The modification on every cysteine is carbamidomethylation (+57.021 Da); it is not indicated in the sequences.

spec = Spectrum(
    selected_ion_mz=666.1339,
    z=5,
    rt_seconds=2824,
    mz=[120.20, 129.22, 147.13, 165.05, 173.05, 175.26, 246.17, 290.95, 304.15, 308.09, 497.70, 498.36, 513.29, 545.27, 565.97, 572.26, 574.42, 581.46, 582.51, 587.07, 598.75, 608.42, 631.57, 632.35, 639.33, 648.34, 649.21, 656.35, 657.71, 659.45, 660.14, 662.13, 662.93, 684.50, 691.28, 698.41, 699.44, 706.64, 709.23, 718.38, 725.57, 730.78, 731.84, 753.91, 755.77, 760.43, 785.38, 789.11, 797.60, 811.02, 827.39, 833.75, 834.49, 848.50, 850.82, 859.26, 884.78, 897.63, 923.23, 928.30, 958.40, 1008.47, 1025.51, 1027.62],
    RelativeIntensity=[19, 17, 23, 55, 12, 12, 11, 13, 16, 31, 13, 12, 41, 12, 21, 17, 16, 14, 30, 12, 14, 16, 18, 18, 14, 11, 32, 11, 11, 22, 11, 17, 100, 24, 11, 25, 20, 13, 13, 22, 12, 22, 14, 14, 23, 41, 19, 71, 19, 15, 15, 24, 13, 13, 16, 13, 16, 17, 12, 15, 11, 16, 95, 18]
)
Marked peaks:
mz,ion
662.93,p-H2O^5
789.11,y_15-H2O++
582.51,b_10++
698.41,y_13++
833.75,y_16++
147.13,a_2
120.20,imm F
897.63,y_17++
574.42,y_5
175.26,y_1 or b_2
Ranked matches:
- SSDTQQHHELLSAVKAAQGTQDGSFEKAVTR, strong
Mods: none; Molecular formula: C139H224N44O51; Monoisotopic mass: 3325.6287 Da; Error: +1.3 ppm; Bond coverage: 5 of 30; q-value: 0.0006; Protein: Uncharacterized protein (BK022_04905, A0A1S1PA94); Protein positions: 2-32; Species: Methylorubrum extorquens; Order taken from the database: S1-L10, L11-V14, A16-Q18, G19-E26, K27-R31

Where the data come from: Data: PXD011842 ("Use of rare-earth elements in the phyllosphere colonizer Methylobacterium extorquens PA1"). Organism(s): Methylorubrum extorquens PA1. Sample conditions: strain: PA1; material: bacterial cells; setting: in planta (Arabidopsis thaliana phyllosphere). The digest was prepared with trypsin. Instrument: Orbitrap Fusion, HCD. Fragment tolerance: 0.5 m/z.